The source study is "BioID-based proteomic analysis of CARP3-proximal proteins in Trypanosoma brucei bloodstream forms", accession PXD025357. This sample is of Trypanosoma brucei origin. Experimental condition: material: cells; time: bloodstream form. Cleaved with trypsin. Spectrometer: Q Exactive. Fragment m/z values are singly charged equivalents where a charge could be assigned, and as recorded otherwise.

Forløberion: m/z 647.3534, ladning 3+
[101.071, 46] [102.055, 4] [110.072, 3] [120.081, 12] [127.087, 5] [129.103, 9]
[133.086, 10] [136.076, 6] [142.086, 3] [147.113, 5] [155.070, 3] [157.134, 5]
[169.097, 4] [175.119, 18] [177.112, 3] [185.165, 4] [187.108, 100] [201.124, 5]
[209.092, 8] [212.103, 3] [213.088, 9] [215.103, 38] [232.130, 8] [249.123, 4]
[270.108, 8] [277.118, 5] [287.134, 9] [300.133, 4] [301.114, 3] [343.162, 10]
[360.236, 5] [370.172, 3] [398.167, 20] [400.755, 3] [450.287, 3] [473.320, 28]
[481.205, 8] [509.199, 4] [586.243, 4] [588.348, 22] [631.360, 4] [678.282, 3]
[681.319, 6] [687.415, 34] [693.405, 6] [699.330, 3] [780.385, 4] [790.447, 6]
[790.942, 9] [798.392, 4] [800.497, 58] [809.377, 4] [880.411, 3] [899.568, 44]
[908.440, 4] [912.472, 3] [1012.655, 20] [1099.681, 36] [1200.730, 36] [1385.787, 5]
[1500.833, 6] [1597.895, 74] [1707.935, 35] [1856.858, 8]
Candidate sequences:
1) DVQPDGQTSLVIVDLGKR: very high, 99%
Modifications: none; Monoisotopic mass: 1939.0375 Da; Mass error: +0.5 ppm; Bond coverage: 14 of 17; Protein: Clathrin heavy chain (Tb10.70.0830, Q38B01); Location: 42-59; Organism: Trypanosoma brucei; Neutral mass: 1939.038 Da
Identified fragments: 101.07 is imm. Q, 175.12 is y1, 187.11 is a2, 201.12 is internal-SL, 213.09 is internal-PD, 215.10 is b2, 270.11 is internal-PDG, 287.13 is internal-GQT, 301.11 is internal-DGQ, 343.16 is b3, 360.24 is y3, 398.17 is internal-QPDG, 400.76 is y7 2+, 450.29 is y8 2+, 473.32 is y4, 586.24 is internal-PDGQTS, 588.35 is y5, 687.42 is y6, 693.41 is y13 2+, 790.45 is y15-H2O 2+, 790.94 is y15-NH3 2+, 800.50 is y7, 899.57 is y8, 1012.66 is y9, 1099.68 is y10, 1200.73 is y11, 1500.83 is y14, 1597.90 is y15, 1707.94 is y16-H2O